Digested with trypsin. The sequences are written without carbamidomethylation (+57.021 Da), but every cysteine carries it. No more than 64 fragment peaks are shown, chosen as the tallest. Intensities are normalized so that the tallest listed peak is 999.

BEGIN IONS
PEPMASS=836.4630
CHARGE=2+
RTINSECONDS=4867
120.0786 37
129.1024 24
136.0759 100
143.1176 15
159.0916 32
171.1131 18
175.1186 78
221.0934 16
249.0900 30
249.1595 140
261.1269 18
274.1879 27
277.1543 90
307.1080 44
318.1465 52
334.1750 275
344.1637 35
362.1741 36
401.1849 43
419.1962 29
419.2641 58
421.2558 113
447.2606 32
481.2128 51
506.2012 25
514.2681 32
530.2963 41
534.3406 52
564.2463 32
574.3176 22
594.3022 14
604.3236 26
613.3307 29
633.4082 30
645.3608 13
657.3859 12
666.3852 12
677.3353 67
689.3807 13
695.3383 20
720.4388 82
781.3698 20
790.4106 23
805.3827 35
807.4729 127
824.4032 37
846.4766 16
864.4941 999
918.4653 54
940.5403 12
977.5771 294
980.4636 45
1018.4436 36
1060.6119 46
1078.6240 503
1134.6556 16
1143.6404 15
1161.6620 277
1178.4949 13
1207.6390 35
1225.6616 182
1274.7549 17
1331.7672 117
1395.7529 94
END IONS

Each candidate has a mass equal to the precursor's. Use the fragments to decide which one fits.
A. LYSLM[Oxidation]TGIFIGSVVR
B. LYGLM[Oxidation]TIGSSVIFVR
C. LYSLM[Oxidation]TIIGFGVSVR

Candidate B: LYGLM[Oxidation]TIGSSVIFVR.

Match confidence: 0.99
Fragment annotation: 864.4941 y8; 1078.6240 y10; 977.5771 y9; 1161.6620 y11-CH4SO; 334.1750 b3; 1225.6616 y11; 249.1595 a2; 807.4729 y7; 1331.7672 y13-CH4SO; 421.2558 y3; 136.0759 immonium Y; 1395.7529 y13; 277.1543 b2; 720.4388 y6; 175.1186 y1; 677.3353 b6-H2O; 419.2641 a4; 318.1465 int(GLM[Oxidation]); 534.3406 y4; 481.2128 int(YGLM[Oxidation]); 1060.6119 y10-H2O; 530.2963 b5-CH4SO; 120.0786 immonium F; 362.1741 int(LM[Oxidation]T); 344.1637 int(LM[Oxidation]T-H2O); 1207.6390 y11-H2O; 447.2606 b4; 249.0900 int(M[Oxidation]T); 633.4082 y5; 613.3307 y11++; 419.1962 int(GLM[Oxidation]T); 274.1879 y2; 604.3236 y11-H2O++; 790.4106 b7-H2O; 695.3383 b6; 261.1269 int(LM[Oxidation]); 171.1131 int(GL); 221.0934 int(YG); 846.4766 y8-H2O; 143.1176 int(GL-CO); 689.3807 y13-H2O++